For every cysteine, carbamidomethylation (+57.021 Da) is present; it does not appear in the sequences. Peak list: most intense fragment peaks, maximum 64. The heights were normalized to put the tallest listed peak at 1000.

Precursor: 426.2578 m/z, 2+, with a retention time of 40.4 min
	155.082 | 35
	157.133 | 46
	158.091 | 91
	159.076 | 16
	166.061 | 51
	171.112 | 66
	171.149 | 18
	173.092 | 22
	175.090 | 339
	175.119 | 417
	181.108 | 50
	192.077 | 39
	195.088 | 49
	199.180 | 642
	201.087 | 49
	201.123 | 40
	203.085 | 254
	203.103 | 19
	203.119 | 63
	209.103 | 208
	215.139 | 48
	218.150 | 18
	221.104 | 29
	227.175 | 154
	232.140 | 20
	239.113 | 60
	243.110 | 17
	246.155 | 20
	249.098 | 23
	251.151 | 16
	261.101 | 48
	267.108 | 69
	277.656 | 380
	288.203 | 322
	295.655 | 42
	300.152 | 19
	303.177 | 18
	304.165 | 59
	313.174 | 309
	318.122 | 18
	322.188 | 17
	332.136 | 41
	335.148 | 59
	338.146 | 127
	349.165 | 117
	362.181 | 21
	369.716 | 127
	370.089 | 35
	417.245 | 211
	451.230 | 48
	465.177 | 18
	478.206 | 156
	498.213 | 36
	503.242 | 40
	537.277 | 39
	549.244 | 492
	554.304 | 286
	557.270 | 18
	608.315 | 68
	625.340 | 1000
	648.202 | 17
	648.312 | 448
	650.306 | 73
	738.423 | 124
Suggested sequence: LIAHELR, 99%
Molecular formula: C38H66N12O10 | Monoisotopic mass: 850.5025 Da | Precursor mass error: -1.7 ppm | Matched intensity: 62% | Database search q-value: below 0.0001 | Protein: beta-N-acetylhexosaminidase (SPO2502, Q5LQI8) | Location: 105-111 | Taxon: Ruegeria pomeroyi | Precursor neutral mass: 850.501 Da | Stretches of unproven order: none
Assigned peaks: y1-NH3 at 158.09, y1 at 175.12, internal-AH-CO at 181.11, a2 at 199.18, internal-AH at 209.10, b2 at 227.18, internal-HE-CO at 239.11, internal-HE-H2O at 249.10, internal-HE at 267.11, y4²⁺ at 277.66, y2 at 288.20, y5-H2O²⁺ at 304.17, y5²⁺ at 313.17, internal-IAH at 322.19, internal-AHE at 338.15, y6²⁺ at 369.72, y3 at 417.25, internal-IAHE at 451.23, y4-NH3 at 537.28, y4 at 554.30, y5-NH3 at 608.32, y5 at 625.34, y6 at 738.42

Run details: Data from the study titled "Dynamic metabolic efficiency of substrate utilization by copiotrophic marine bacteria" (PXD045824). The study covers Alteromonas macleodii and Ruegeria pomeroyi DSS-3. Sample conditions: strain: DSS-3; material: cells; medium: acetate. Digest: trypsin. Mass spectrometer: Orbitrap Fusion.